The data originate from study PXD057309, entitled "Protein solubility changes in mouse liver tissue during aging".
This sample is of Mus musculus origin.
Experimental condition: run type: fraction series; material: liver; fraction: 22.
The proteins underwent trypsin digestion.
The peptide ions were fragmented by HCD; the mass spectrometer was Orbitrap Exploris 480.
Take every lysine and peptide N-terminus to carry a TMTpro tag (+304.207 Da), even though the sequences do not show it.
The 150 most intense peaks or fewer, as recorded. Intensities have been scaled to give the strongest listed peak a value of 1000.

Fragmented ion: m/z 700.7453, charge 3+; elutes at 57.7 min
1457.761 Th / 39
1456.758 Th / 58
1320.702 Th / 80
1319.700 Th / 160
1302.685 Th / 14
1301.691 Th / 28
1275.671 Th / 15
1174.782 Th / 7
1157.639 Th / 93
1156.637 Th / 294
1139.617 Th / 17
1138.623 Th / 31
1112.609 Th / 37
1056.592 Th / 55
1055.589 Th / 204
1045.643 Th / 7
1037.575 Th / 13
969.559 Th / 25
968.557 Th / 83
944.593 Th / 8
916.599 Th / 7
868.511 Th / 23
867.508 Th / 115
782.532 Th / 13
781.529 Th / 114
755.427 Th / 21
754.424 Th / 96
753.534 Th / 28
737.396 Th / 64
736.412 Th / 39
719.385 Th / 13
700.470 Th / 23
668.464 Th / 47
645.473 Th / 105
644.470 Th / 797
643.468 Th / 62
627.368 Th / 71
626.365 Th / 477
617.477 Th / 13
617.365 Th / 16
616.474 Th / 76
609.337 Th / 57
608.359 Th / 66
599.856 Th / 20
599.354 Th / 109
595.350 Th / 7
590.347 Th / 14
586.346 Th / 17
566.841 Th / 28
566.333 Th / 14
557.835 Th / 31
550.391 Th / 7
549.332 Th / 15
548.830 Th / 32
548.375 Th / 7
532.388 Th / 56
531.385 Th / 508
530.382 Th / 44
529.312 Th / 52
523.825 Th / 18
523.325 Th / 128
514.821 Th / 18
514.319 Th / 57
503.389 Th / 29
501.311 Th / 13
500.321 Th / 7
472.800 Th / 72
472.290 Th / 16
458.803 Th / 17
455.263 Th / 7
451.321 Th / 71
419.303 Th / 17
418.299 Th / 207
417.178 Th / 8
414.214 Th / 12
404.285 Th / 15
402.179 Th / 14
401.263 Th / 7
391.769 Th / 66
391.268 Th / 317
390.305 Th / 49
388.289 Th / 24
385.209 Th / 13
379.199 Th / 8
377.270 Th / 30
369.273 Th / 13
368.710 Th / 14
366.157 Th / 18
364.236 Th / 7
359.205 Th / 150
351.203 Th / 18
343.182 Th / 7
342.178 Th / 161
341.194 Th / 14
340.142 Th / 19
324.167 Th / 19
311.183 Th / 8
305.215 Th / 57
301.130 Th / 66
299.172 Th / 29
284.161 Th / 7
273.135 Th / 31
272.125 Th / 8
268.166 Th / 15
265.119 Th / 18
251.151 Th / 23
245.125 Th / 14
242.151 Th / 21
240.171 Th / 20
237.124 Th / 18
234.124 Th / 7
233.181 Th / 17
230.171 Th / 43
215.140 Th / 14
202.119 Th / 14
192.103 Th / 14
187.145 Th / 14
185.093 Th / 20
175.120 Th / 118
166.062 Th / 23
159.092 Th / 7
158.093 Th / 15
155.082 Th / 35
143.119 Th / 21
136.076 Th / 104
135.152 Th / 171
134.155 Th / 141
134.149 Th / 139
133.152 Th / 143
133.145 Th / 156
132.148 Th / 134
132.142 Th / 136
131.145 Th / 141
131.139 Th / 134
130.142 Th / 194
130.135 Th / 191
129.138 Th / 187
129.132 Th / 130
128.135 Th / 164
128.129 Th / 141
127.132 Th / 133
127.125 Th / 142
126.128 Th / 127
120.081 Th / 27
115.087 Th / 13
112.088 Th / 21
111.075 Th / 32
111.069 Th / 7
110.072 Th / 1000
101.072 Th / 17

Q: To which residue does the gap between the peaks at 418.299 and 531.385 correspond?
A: Spacing 113.086 -> leucine or isoleucine (L/I), residue mass 113.084.

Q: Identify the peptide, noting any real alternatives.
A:
1) LLIHYTSTLQPGIPSR	very strong, 99%

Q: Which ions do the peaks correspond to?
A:
- 101.07: imm. Q
- 110.07: imm. H
- 111.08: imm. H+i
- 112.09: imm. R-NH3
- 126.13: tag reporter
- 127.13: tag reporter
- 127.13: tag reporter
- 128.13: tag reporter
- 128.14: tag reporter
- 129.13: tag reporter
- 129.14: tag reporter
- 130.14: tag reporter
- 130.14: tag reporter
- 131.14: tag reporter
- 131.15: tag reporter
- 132.14: tag reporter
- 132.15: tag reporter
- 133.15: tag reporter
- 133.15: tag reporter
- 134.15: tag reporter
- 134.16: tag reporter
- 135.15: tag reporter
- 136.08: imm. Y
- 155.08: PG internal
- 158.09: y1-NH3
- 175.12: y1
- 185.09: PS internal
- 187.15: TL-CO internal
- 215.14: TL internal
- 237.12: YT-CO internal
- 242.15: LQ internal
- 245.13: y2-NH3
- 251.15: IH internal
- 265.12: YT internal
- 268.17: PGI internal
- 273.14: HY-CO internal
- 301.13: HY internal
- 305.22: cleaved tag
- 341.19: y3-H2O
- 342.18: y3-NH3
- 343.18: y3-NH3+i
- 359.21: y3
- 364.24: LIH internal
- 368.71: y7-H2O^2
- 390.31: a1
- 391.27: b4^2
- 391.77: b4^2+i
- 402.18: HYT internal
- 414.21: IHY internal
- 418.30: b1
- 419.30: b1+i
- 455.26: y4-NH3
- 472.29: y4
- 472.80: b5^2
- 503.39: a2
- 514.32: b6-H2O^2
- 514.82: b6-H2O^2+i
- 523.33: b6^2
- 523.83: b6^2+i
- 529.31: y5
- 531.39: b2
- 532.39: b2+i
- 557.84: b7-H2O^2
- 566.84: b7^2
- 608.36: y6-H2O
- 609.34: y6-NH3
- 616.47: a3
- 617.37: b8^2
- 617.48: a3+i
- 626.37: y6
- 627.37: y6+i
- 644.47: b3
- 645.47: b3+i
- 736.41: y7-H2O
- 737.40: y7-NH3
- 753.53: a4
- 754.42: y7
- 755.43: y7+i
- 781.53: b4
- 782.53: b4+i
- 867.51: y8
- 868.51: y8+i
- 916.60: a5
- 944.59: b5
- 968.56: y9
- 969.56: y9+i
- 1037.58: y10-H2O
- 1045.64: b6
- 1055.59: y10
- 1056.59: y10+i
- 1138.62: y11-H2O
- 1139.62: y11-H2O+i
- 1156.64: y11
- 1157.64: y11+i
- 1301.69: y12-H2O
- 1302.69: y12-H2O+i
- 1319.70: y12
- 1320.70: y12+i
- 1456.76: y13
- 1457.76: y13+i

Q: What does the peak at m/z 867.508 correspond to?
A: Peak m/z 867.508 -> y8: the last 8 residues (LQPGIPSR), charge 1+.

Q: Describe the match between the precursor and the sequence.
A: Theoretical m/z = 700.7427, thus error = +3.7 ppm.

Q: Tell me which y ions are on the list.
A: y1, y3, y4, y5, y6, y7, y8, y9, y10, y11, y12 and y13.

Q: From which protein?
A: Immunoglobulin kappa chain variable 19-93 (Igkv19-93, A0A0G2JFZ3), residues 66 to 81.